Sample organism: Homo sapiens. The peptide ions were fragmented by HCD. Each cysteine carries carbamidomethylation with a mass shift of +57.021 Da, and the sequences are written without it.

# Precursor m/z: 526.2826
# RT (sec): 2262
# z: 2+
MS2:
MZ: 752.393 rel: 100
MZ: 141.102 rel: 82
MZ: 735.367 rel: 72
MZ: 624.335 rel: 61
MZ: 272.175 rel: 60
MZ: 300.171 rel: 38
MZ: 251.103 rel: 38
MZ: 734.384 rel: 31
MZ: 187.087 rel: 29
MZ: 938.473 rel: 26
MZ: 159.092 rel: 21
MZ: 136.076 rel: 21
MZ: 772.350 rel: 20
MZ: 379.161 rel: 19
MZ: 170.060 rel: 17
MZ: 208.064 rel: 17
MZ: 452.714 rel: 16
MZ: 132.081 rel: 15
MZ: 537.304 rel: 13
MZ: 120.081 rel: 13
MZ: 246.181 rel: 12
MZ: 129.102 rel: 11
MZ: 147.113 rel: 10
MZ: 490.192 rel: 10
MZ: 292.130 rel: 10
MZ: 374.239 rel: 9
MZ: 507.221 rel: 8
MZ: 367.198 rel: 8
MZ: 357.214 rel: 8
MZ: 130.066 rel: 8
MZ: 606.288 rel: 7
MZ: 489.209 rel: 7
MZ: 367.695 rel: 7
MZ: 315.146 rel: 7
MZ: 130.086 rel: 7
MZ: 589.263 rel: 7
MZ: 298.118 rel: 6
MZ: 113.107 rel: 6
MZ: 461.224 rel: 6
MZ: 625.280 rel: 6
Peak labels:
y1 +K 147.113
y2 +V 246.181
y3 +Q 374.239
y4 +Y 537.304
y5 +S 624.335
y6 +Q 752.393
y7 +W 938.473
b2 +LW 300.171
y1-H2O 129.102
y1-NH3 130.086
y3-NH3 357.214
y6-H2O 734.384
y6-NH3 735.367
y6-H2O(2+) 367.695
y7-NH3(2+) 461.224
a2 272.175
int(SY) 251.103
int(YQ) 292.130
int(WQ) 315.146
int(QSY) 379.161
int(QSYQ) 507.221
Imm-Y 136.076
Imm-W 159.092
Call: LWQSYQVK
Estimated confidence: high
Close rivals: none close
Modified residues: none
Precursor mass error: +0.8 ppm
Matched intensity: 68%
Source protein: Protein mono-ADP-ribosyltransferase PARP15 (PARP15, Q460N3)
Order not fixed by the main ion series: none